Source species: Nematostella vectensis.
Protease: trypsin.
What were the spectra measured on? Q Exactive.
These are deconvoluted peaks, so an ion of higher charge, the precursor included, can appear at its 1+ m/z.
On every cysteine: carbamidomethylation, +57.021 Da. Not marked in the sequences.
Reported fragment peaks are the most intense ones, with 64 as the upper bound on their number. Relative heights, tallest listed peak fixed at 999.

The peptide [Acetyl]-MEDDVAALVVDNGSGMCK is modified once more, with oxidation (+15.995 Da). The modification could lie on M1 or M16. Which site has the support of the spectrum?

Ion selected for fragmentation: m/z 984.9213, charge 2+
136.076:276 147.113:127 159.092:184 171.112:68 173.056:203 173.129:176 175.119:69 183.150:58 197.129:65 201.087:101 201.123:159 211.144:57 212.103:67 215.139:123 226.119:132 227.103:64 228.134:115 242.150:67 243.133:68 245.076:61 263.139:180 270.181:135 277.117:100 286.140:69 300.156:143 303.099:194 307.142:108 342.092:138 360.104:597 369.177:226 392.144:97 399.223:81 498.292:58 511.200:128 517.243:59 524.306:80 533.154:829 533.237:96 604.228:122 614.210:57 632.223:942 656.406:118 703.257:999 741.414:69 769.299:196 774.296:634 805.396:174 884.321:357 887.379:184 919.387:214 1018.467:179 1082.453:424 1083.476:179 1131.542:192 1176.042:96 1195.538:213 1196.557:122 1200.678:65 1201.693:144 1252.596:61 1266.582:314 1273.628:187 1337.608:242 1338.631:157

The modification must be on M16, not on M1, to fit b4 at 533.154, b5 at 632.223 and b6 at 703.257. So it is M16: [Acetyl]-MEDDVAALVVDNGSGM[Oxidation]CK.

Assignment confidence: 99%
Peak annotations: b6 = 703.257, b5 = 632.223, b4 = 533.154, b7 = 774.296, int(EDD) = 360.104, y10 = 1082.453, y8 = 884.321, y12 = 1266.582, y13 = 1337.608, y9-CH4SO = 919.387, y11 = 1195.538, y7 = 769.299, b2 = 303.099, y11-CH4SO = 1131.542, b8 = 887.379, int(EDD-H2O) = 342.092, y4 = 511.200, y1 = 147.113, a5 = 604.228, y2 = 307.142, int(DVA) = 286.140, int(VA) = 171.112, int(VAA) = 242.150, int(ED) = 245.076, b5-H2O = 614.210